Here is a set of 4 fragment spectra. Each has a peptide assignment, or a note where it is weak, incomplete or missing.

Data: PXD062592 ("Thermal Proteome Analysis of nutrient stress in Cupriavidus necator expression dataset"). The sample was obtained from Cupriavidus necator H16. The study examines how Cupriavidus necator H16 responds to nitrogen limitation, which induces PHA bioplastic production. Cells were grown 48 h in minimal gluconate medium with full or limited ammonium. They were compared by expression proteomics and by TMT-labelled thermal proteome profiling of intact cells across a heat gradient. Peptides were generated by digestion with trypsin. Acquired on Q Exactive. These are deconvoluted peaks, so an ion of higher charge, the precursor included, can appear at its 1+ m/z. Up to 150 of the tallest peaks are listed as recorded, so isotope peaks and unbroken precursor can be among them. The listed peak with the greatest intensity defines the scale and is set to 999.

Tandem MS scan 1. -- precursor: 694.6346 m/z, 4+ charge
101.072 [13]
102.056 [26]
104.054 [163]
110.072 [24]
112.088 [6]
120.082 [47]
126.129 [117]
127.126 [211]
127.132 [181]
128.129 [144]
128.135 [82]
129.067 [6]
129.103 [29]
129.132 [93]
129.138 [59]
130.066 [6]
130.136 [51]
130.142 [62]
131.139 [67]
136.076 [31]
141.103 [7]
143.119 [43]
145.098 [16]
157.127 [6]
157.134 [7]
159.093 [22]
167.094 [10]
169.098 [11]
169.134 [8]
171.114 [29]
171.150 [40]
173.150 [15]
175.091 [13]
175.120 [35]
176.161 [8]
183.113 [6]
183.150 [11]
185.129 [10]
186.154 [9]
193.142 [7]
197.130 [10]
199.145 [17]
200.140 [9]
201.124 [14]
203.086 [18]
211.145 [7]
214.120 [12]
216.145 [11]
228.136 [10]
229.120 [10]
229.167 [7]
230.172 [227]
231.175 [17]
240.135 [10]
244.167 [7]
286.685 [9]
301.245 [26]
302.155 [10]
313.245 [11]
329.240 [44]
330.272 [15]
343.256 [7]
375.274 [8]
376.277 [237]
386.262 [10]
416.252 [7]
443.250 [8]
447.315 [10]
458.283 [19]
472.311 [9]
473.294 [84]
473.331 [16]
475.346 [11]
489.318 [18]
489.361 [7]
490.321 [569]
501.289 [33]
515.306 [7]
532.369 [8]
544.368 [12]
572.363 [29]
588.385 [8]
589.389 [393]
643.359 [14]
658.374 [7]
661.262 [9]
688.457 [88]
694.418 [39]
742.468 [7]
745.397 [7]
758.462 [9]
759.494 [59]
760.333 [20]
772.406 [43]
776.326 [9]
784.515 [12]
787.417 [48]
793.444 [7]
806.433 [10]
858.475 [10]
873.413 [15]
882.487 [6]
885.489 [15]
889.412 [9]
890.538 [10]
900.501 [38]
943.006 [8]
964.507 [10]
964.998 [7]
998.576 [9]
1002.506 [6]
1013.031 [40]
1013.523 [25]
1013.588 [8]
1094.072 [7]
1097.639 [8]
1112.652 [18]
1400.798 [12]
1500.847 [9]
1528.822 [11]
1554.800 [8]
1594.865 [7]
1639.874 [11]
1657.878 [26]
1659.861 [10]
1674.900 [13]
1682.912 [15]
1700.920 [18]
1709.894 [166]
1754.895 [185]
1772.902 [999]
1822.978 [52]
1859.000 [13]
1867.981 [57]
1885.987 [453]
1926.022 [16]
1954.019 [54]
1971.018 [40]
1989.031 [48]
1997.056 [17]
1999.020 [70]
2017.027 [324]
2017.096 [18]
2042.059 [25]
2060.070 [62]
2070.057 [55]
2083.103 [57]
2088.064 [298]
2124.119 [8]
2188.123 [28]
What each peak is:
m/z 376.277: y1
m/z 589.389: y3
m/z 688.457: y4
m/z 1989.031: y15
m/z 490.321: b2
m/z 2088.064: b16
m/z 473.294: y2-NH3
m/z 572.363: y3-NH3
m/z 286.685: y3-NH3^2
m/z 1971.018: y15-H2O
m/z 472.311: b2-H2O
m/z 2070.057: b16-H2O
m/z 2060.070: a16
m/z 102.056: imm E
m/z 104.054: imm M
m/z 120.082: imm F
m/z 136.076: imm Y
m/z 230.172: cleaved tag
m/z 126.129: reporter ion
m/z 127.126: reporter ion
m/z 127.132: reporter ion
m/z 128.129: reporter ion
m/z 128.135: reporter ion
m/z 129.132: reporter ion
m/z 129.138: reporter ion
m/z 130.136: reporter ion
m/z 130.142: reporter ion
m/z 131.139: reporter ion
m/z 231.175: cleaved tag M+1
Best hit: [TMT6plex]-FISLPYSLEMNDTIAYVVNK[TMT6plex]
Assignment confidence: tentative

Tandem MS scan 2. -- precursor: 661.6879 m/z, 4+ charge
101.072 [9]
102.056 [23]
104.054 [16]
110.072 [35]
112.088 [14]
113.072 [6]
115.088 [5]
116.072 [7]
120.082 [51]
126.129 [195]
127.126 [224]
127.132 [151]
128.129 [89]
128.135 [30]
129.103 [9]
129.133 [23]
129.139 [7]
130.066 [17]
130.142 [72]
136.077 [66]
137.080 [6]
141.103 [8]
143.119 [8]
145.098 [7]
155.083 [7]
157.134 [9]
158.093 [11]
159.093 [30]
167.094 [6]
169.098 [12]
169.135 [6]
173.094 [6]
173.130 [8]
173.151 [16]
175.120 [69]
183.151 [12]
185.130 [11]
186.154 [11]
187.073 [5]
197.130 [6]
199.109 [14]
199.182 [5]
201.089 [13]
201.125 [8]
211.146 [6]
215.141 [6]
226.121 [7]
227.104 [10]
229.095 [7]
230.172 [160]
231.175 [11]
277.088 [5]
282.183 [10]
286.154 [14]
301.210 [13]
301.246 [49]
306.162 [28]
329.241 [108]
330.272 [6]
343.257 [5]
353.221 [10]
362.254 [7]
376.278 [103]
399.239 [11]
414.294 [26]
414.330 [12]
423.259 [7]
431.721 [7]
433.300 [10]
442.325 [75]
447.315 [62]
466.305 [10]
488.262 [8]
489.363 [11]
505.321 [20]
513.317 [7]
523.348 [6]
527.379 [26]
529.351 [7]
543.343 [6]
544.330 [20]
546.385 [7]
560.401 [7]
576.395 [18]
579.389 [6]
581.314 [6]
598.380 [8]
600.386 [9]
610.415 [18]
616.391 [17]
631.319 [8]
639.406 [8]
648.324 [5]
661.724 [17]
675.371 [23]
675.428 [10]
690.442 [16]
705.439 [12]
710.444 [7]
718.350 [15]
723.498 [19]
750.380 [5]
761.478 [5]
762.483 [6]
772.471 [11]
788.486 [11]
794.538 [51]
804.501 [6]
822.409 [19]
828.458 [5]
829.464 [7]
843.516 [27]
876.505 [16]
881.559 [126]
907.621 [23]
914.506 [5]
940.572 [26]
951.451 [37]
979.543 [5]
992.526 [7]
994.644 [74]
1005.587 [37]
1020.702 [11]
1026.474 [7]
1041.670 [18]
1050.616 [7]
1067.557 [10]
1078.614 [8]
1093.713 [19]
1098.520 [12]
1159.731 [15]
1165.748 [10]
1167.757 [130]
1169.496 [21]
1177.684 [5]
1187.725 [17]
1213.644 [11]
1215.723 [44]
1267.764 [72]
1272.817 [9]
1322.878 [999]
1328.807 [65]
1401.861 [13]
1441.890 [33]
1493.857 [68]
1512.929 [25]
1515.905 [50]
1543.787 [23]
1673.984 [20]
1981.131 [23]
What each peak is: none
Best hit: unknown

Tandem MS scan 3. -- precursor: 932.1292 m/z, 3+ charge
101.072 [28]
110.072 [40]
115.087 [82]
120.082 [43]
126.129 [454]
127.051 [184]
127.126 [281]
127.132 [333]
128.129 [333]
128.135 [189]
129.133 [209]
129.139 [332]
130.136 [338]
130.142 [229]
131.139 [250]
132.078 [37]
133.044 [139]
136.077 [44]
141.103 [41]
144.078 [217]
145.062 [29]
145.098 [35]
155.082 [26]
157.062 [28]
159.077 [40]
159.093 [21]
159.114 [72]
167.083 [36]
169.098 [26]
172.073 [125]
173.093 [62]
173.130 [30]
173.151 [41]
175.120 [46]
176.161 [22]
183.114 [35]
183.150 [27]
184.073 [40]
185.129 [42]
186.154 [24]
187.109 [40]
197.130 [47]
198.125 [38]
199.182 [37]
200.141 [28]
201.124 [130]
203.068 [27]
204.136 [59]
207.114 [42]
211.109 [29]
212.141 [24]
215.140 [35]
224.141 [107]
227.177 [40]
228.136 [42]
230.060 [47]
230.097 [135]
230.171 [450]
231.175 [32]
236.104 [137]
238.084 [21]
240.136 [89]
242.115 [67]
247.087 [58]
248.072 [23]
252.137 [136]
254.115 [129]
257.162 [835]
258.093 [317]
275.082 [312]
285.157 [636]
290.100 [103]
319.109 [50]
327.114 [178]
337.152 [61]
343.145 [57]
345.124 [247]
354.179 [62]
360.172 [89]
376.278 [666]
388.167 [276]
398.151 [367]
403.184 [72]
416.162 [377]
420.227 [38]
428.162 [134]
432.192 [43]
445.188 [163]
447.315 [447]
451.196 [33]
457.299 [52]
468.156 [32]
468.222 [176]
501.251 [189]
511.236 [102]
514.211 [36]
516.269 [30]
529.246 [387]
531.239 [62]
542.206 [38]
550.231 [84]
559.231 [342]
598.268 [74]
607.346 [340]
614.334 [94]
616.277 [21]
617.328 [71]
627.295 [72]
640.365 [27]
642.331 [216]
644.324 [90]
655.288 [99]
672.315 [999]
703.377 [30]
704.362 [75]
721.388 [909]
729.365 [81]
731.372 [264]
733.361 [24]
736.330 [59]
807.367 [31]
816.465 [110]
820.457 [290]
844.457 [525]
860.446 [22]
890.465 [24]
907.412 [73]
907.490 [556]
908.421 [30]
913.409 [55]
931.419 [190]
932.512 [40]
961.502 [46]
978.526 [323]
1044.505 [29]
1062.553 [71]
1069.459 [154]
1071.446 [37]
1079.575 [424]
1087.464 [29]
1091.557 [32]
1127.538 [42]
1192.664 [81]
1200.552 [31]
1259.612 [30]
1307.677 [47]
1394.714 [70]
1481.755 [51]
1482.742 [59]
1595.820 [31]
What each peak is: none
Best hit: not identified

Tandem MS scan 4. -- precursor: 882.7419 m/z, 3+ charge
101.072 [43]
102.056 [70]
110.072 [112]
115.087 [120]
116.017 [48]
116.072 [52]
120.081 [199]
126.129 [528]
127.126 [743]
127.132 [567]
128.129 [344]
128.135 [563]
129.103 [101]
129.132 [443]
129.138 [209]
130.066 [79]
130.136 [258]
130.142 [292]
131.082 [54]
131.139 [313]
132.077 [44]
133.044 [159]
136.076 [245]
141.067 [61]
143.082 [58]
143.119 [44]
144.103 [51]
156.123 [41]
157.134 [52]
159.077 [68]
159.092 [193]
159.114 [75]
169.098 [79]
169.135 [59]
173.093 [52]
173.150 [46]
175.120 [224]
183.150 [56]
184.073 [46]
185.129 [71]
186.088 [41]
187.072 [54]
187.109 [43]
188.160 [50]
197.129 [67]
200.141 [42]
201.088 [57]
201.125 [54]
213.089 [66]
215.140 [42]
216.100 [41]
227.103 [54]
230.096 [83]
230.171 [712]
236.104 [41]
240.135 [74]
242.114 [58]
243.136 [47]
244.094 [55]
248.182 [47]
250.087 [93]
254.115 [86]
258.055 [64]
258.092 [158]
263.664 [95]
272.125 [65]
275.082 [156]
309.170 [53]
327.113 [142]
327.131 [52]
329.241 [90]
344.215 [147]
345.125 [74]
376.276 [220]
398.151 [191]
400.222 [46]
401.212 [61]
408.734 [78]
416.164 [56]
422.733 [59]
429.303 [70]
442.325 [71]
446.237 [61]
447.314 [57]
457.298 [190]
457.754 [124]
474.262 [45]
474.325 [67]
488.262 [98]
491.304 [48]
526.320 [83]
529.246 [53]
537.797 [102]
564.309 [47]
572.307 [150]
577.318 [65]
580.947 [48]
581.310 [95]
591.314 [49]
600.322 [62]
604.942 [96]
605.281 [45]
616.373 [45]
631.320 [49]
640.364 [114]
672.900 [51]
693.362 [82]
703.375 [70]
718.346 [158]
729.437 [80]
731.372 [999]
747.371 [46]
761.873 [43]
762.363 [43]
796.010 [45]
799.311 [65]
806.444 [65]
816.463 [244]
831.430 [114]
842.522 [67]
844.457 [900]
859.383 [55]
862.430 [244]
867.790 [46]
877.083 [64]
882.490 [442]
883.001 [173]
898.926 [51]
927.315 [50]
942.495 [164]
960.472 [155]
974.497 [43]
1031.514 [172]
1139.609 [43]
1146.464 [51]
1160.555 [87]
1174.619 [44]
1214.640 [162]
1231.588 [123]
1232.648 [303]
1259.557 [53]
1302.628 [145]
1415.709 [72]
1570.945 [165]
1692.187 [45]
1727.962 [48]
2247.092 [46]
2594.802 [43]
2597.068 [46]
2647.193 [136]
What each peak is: none
Best hit: unassigned